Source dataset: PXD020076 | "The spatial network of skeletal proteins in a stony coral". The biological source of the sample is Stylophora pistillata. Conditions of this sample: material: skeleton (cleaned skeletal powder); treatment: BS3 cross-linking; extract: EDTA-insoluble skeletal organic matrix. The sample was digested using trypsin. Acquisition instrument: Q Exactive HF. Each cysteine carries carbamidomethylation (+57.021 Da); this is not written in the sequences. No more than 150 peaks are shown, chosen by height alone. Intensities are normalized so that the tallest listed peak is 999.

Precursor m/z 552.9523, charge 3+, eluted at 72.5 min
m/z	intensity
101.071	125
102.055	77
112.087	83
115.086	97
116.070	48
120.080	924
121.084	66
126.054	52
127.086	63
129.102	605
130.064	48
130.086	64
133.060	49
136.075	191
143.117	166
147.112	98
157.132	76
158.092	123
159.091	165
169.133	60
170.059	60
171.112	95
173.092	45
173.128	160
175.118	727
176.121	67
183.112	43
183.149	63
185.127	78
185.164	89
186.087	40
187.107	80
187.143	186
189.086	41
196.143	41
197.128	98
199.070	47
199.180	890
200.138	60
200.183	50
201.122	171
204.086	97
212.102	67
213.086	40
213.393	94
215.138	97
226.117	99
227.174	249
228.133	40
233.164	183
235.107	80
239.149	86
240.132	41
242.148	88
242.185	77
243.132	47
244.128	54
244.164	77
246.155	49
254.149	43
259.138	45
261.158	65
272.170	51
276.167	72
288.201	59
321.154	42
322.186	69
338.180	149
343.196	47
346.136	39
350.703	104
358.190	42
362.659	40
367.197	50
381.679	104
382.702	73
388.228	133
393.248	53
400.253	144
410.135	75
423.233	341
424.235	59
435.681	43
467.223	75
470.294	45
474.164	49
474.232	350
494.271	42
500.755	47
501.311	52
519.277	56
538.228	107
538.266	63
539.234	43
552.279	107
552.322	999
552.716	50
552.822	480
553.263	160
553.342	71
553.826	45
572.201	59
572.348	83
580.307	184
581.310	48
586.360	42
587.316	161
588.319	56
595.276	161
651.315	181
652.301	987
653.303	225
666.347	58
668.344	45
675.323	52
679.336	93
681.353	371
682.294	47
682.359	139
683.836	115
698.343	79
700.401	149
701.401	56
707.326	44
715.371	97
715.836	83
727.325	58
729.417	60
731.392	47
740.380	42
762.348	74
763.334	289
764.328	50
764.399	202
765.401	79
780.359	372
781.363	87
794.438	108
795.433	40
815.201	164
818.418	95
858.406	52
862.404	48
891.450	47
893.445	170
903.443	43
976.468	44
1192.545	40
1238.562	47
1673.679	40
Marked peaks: {"175.12": "y1+ +R", "276.17": "y2+ +T", "423.23": "y3+ +F", "595.28": "y5+ +GD", "652.30": "y6+ +G", "780.36": "y7+ +Q", "893.45": "y8+ +I", "715.84": "y12++", "227.17": "b2+ +II", "470.29": "b4+ +KD", "764.40": "b6+ +FM[Oxidation]", "382.70": "b6++", "158.09": "y1-NH3+", "259.14": "y2-NH3+", "762.35": "y7-H2O+", "763.33": "y7-NH3+", "381.68": "y7-H2O++", "683.84": "y12-CH4SO++", "707.33": "y12-NH3++", "169.13": "b3-H2O++", "700.40": "b6-CH4SO+", "494.27": "b8-H2O++", "199.18": "a2+", "186.09": "internal QG", "242.15": "internal IQ", "242.19": "internal IK", "244.13": "internal KD", "410.14": "internal DFM[Oxidation]", "538.23": "internal KDFM[Oxidation]", "101.07": "imm(Q)", "112.09": "imm(R-NH3)", "120.08": "imm(F)", "121.08": "imm(F) 13C", "176.12": "y1+ 13C", "200.18": "a2+ 13C", "424.24": "y3+ 13C", "539.23": "internal KDFM[Oxidation] 13C", "653.30": "y6+ 13C", "701.40": "b6-CH4SO+ 13C", "765.40": "b6+ 13C", "781.36": "y7+ 13C"}
Best hit: IIKDFM[Oxidation]IQGGDFTR [confident]
Precursor error: +0.6 ppm; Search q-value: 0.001; From protein: Peptidyl-prolyl cis-trans isomerase (PPIB, A0A2B4T1D4); Position in protein: 96-109; Protein's organism: Stylophora pistillata; Observed mass: 1655.835 Da